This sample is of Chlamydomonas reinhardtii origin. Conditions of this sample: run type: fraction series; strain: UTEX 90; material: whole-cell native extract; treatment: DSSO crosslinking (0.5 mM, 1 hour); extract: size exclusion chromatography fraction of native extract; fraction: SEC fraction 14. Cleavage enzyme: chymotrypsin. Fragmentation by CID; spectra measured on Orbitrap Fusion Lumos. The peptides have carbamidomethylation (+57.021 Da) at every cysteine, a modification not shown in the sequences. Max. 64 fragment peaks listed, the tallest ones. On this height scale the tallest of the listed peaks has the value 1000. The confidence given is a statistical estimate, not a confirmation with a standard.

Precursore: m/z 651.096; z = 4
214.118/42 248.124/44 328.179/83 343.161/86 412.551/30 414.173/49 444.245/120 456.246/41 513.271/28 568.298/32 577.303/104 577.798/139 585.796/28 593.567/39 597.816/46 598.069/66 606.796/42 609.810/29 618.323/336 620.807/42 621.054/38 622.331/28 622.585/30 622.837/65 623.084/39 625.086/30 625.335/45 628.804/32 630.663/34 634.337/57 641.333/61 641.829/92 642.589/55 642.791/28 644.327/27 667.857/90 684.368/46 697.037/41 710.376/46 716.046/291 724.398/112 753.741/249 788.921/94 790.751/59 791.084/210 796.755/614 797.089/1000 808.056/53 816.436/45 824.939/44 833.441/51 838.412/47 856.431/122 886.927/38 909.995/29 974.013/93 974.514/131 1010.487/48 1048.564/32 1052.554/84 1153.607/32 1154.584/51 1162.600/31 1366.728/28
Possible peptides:
1. NVELGAKNQAEIVPKPEEIKGSNH (confident)
Chemical formula: C112H185N33O38
Monoisotopic mass: 2600.3558 Da
Bond coverage: 13 of 23
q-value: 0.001
Protein's organism: Chlamydomonas reinhardtii
Termini: one end was not made by the enzyme
Fragment ions:
214.118/42(b2+) 248.124/44(unassigned) 328.179/83(y6++) 343.161/86(b3+) 412.551/30(y11+++) 414.173/49(y4+) 444.245/120(unassigned) 456.246/41(b4+) 513.271/28(b5+) 568.298/32(unassigned) 577.303/104(unassigned) 577.798/139(b11++) 585.796/28(unassigned) 593.567/39(unassigned) 597.816/46(y22++++) 598.069/66(y22++++ 13C) 606.796/42(unassigned) 609.810/29(y11-NH3++) 618.323/336(y11++) 620.807/42(unassigned) 621.054/38(unassigned) 622.331/28(unassigned) 622.585/30(y23++++) 622.837/65(y23++++ 13C) 623.084/39(y23++++ 13C2) 625.086/30(unassigned) 625.335/45(b12-H2O++) 628.804/32(unassigned) 630.663/34(y17+++) 634.337/57(b12++) 641.333/61(unassigned) 641.829/92(unassigned) 642.589/55(unassigned) 642.791/28(unassigned) 644.327/27(unassigned) 667.857/90(y12++) 684.368/46(unassigned) 697.037/41(y19+++) 710.376/46(unassigned) 716.046/291(y20+++) 724.398/112(y13++) 753.741/249(y21+++) 788.921/94(y14++) 790.751/59(unassigned) 791.084/210(unassigned) 796.755/614(y22+++) 797.089/1000(y22+++ 13C) 808.056/53(unassigned) 816.436/45(unassigned) 824.939/44(unassigned) 833.441/51(unassigned) 838.412/47(unassigned) 856.431/122(unassigned) 886.927/38(unassigned) 909.995/29(unassigned) 974.013/93(b18++) 974.514/131(b18++ 13C) 1010.487/48(y9+) 1048.564/32(unassigned) 1052.554/84(unassigned) 1153.607/32(unassigned) 1154.584/51(b11+) 1162.600/31(unassigned) 1366.728/28(b13+)